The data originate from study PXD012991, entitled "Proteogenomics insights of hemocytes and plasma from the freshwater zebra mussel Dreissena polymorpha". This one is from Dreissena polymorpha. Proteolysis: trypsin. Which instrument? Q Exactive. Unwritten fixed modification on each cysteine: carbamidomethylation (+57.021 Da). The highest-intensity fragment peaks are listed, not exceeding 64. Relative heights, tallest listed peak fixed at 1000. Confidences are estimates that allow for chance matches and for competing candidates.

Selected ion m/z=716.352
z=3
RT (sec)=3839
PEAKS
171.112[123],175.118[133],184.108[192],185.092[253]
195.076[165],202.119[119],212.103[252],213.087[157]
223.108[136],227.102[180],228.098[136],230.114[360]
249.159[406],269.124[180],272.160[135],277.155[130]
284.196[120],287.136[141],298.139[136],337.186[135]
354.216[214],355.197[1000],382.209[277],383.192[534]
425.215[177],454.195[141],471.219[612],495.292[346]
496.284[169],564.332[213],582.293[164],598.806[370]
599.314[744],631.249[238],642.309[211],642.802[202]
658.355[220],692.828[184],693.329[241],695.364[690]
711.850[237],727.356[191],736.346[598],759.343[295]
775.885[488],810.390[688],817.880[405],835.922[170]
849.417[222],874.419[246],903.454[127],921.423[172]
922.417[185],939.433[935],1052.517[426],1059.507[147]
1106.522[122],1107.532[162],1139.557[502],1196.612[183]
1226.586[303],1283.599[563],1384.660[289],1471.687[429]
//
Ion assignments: 564.332: y4 | 695.364: y5 | 810.390: y6 | 939.433: y7 | 1052.517: y8 | 1139.557: y9 | 1226.586: y10 | 1283.599: y11 | 642.309: y11^2 | 1384.660: y12 | 692.828: y12^2 | 1471.687: y13 | 736.346: y13^2 | 817.880: y14^2 | 874.419: y15^2 | 230.114: b2 | 287.136: b3 | 277.155: y2-NH3 | 921.423: y7-H2O | 922.417: y7-NH3 | 212.103: b2-H2O | 213.087: b2-NH3 | 269.124: b3-H2O | 382.209: b4-H2O | 383.192: b4-NH3 | 495.292: b5-H2O | 496.284: b5-NH3 | 658.355: b6-H2O | 903.454: b9-H2O | 202.119: a2 | 171.112: internal GI | 272.160: internal TGI | 284.196: internal GIL | 693.329: y12^2 isotope
First choice: QTGILYSTGSSLEDMNRFK (99%)
Chemical formula: C92H147N25O32S
Calculated mass: 2146.0365 Da
Explained intensity: 57%
Bond coverage: 14 of 18
From protein: Fascin (DPMN_023724, A0A9D4LMM8)
Protein positions: 361-379
Protein's organism: Dreissena polymorpha
Observed mass: 2146.034 Da